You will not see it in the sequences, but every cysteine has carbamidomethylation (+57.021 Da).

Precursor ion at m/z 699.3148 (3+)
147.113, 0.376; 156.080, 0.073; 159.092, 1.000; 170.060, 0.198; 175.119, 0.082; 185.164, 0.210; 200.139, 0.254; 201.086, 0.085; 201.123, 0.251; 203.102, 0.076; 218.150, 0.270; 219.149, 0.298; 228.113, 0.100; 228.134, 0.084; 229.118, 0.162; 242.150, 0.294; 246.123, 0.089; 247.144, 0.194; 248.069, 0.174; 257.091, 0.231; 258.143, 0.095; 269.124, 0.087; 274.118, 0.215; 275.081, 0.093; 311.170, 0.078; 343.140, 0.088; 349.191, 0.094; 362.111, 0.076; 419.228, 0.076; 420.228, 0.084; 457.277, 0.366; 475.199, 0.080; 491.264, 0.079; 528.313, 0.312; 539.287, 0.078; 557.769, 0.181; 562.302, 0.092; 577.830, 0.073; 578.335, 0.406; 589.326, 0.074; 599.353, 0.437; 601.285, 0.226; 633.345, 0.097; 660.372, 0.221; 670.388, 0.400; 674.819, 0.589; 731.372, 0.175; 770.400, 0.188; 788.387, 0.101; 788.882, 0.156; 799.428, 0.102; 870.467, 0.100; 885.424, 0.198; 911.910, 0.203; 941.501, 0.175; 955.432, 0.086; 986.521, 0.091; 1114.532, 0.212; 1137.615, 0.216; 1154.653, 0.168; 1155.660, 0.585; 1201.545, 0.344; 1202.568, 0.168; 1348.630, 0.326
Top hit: WSSCNIFSTQDHAAAAMAK (confidence 99%)
PTMs: only the fixed ones; Error: -1.2 ppm; Share of listed intensity explained: 47%; Bond coverage: 15 of 18; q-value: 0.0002
Fragment matches: 147.113 y1 | 159.092 imm W | 200.139 y2-18 | 201.123 y2-17 | 218.150 y2 | 228.134 internal-NI | 246.123 a2 | 248.069 internal-SC | 274.118 b2 | 275.081 internal-CN | 343.140 b3-18 | 349.191 y3 | 362.111 internal-SCN | 420.228 y4 | 475.199 internal-SCNI | 491.264 y5 | 557.769 y11^2+ | 562.302 y6 | 601.285 y12^2+ | 633.345 y7 | 674.819 y13^2+ | 770.400 y8 | 788.387 y15^2+ | 788.882 y15^2+ isotope | 885.424 y9 | 911.910 y17^2+ | 955.432 y18^2+ | 1114.532 y11 | 1348.630 y13

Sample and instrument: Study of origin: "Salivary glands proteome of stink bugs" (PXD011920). Sample conditions: material: salivary glands (mature females); extract: soluble protein, trypsin digest. Proteolysis: trypsin. What were the spectra measured on? Q Exactive Plus.